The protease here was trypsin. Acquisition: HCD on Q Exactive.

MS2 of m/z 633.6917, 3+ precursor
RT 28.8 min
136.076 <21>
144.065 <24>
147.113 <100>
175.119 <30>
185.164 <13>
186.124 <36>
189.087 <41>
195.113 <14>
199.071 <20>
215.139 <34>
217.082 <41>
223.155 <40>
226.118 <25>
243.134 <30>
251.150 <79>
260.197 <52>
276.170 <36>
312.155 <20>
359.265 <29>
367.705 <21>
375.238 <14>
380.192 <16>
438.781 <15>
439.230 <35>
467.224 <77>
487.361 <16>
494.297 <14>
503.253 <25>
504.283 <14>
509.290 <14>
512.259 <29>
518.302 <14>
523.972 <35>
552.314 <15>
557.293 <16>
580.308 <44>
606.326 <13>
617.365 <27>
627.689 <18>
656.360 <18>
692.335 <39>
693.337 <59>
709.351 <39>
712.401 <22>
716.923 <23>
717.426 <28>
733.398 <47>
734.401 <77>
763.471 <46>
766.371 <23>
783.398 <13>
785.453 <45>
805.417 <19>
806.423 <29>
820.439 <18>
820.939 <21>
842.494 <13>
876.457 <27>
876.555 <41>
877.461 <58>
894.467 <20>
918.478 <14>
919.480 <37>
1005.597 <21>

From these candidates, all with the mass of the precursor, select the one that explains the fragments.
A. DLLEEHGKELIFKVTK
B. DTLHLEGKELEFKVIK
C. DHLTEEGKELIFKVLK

B, that is, DTLHLEGKELEFKVIK. Matched ions (b and y): 1 for A, 18 for B and 7 for C.

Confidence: near certain
Assignments: {"y1+": 147.113, "y2+": 260.197, "y3+": 359.265, "y4+": 487.361, "y6+": 763.471, "y7+": 876.555, "y7++": 438.781, "y8+": 1005.597, "y12++": 716.923, "y13++": 785.453, "y13+++": 523.972, "b2+": 217.082, "b4+": 467.224, "b5+": 580.308, "b6+": 709.351, "b7+": 766.371, "b8+": 894.467, "b9++": 512.259, "b14++": 820.439, "y8-H2O++": 494.297, "b2-H2O+": 199.071, "b3-H2O+": 312.155, "b8-H2O+": 876.457, "b9-H2O++": 503.253, "a2+": 189.087, "a4+": 439.230, "a5+": 552.314, "p-H2O+++": 627.689, "internal-GK": 186.124, "internal-TL": 215.139, "internal-LH-CO": 223.155, "internal-LE": 243.134, "internal-LH": 251.150, "internal-FK": 276.170, "internal-FKV": 375.238, "internal-HLE": 380.192, "internal-EFKV": 504.283, "y12++ isotope": 717.426, "b14++ isotope": 820.939}